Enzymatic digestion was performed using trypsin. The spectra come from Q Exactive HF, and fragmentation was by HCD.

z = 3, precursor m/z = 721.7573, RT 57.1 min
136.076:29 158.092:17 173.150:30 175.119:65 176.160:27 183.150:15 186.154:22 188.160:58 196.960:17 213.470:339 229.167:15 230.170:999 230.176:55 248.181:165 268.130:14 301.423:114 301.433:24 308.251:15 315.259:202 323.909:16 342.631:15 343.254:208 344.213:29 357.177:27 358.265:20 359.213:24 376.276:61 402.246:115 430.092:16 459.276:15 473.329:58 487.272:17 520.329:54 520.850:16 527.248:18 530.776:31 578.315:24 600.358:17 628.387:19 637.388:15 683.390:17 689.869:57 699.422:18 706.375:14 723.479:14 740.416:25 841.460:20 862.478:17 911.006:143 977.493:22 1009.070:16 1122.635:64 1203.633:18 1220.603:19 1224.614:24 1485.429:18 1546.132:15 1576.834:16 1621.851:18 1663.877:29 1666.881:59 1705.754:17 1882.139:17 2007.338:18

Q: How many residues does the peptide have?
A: It has 17 residues.

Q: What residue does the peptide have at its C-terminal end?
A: K, that is, lysine.

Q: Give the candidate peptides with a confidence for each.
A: (+229.16)-IPSTAVSRPIATGYGSK(+229.16) (0.99)

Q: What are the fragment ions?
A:
- Y immonium, 136.076
- intact tag, 230.170
- a1, 315.259
- b1, 343.254
- int. PSTA, 357.177
- y1-H2O, 358.265
- y1, 376.276
- y3, 520.329
- b4, 628.387
- y4, 683.390
- b5, 699.422
- y5, 740.416
- y6, 841.460
- y15++, 862.478
- y16++, 911.006
- y9, 1122.635